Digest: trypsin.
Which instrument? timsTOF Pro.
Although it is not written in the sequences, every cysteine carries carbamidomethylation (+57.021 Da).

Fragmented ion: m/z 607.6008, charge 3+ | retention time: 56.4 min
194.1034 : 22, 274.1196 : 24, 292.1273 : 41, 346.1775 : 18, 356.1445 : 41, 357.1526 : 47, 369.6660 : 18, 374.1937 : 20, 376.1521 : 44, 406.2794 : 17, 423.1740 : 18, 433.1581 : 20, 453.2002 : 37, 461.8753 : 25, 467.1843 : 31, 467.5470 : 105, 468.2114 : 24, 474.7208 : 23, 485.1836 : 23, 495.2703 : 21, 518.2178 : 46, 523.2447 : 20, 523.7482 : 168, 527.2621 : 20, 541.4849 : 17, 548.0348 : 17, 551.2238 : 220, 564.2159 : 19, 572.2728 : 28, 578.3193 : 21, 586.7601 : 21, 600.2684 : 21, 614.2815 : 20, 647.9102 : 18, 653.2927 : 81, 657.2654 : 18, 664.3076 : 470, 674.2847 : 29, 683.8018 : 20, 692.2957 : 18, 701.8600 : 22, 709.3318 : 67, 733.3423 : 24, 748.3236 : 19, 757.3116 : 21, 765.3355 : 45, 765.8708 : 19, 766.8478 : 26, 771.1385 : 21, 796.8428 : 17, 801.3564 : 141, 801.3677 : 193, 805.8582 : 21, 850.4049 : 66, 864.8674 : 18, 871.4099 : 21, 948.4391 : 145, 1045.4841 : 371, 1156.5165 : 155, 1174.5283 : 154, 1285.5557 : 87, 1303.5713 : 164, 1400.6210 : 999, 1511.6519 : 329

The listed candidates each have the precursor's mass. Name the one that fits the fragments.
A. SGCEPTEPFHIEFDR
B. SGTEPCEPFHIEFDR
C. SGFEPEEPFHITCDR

C

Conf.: 99%
Peaks accounted for:
- 274.1196: b3-H2O
- 292.1273: b3
- 356.1445: internal EPE
- 453.2002: internal PEEP
- 474.7208: y7²⁺
- 485.1836: internal EPEE
- 495.2703: internal PFHI
- 518.2178: b5
- 523.2447: y8²⁺
- 551.2238: y4
- 600.2684: internal PEEPF
- 664.3076: y5
- 692.2957: y11-NH3²⁺
- 765.3355: y12²⁺
- 801.3677: y6
- 948.4391: y7
- 1045.4841: y8
- 1156.5165: y9-H2O
- 1174.5283: y9
- 1285.5557: y10-H2O
- 1303.5713: y10
- 1400.6210: y11
- 1511.6519: y12-H2O